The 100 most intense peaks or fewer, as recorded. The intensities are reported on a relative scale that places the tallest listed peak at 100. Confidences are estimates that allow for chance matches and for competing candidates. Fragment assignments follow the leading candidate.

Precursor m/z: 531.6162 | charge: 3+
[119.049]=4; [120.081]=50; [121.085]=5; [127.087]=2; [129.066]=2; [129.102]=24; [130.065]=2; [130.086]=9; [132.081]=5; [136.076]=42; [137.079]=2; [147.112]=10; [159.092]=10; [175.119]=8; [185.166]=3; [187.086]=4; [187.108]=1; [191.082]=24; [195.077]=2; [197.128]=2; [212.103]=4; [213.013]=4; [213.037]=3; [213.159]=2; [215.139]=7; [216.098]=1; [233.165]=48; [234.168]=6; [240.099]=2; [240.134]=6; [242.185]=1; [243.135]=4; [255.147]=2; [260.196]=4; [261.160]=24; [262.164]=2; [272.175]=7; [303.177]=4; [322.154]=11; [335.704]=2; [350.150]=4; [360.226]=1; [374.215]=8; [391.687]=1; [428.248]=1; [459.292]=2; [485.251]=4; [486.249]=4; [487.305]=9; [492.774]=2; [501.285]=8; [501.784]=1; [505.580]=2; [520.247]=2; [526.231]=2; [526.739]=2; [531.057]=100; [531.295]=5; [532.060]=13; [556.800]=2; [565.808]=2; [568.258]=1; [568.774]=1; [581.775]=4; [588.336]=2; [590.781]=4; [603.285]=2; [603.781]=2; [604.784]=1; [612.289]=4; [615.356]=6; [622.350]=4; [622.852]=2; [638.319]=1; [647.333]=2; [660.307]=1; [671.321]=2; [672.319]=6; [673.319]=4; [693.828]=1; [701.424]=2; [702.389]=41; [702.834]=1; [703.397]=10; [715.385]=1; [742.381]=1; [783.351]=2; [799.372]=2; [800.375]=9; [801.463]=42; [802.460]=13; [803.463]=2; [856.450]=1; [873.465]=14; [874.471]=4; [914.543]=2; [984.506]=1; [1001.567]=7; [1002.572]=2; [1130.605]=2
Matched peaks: 147.112 (y1+) | 260.196 (y2+) | 459.292 (y4+) | 588.336 (y5+) | 701.424 (y6+) | 873.465 (y8+) | 1001.567 (y9+) | 501.285 (y9++) | 1130.605 (y10+) | 565.808 (y10++) | 622.350 (y11++) | 715.385 (y12++) | 350.150 (b2+) | 129.102 (y1-H2O+) | 130.086 (y1-NH3+) | 242.185 (y2-H2O+) | 856.450 (y8-NH3+) | 492.774 (y9-NH3++) | 556.800 (y10-H2O++) | 322.154 (a2+) | 428.248 (int. IEKG) | 136.076 (immonium Y) | 159.092 (immonium W) | 137.079 (immonium Y isotope) | 501.784 (y9++ isotope) | 622.852 (y11++ isotope) | 874.471 (y8+ isotope) | 1002.572 (y9+ isotope)
Peptide: YWIEKGDLEQALK
Match confidence: 99%
Not ruled out: none close
Modified residues: none | Explained intensity: 24% | Backbone bonds with an ion: 10 of 12 | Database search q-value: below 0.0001 | Protein's organism: Dreissena polymorpha | Measured neutral mass: 1591.827 Da | Stretches of unproven order: G6-D7, Q10-A11
Likely also present: FLVSQLAAGR, charge 2, m/z 531.31; its peaks: 175.119 (y1+) | 261.160 (b2+) | 303.177 (y3+) | 360.226 (b3+) | 374.215 (y4+) | 615.356 (y6+) | 702.389 (y7+) | 801.463 (y8+) | 914.543 (y9+)

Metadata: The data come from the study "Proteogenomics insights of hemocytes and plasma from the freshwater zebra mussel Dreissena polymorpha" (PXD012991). Sample species: Dreissena polymorpha. Protease for the digest: trypsin. Instrument = Q Exactive.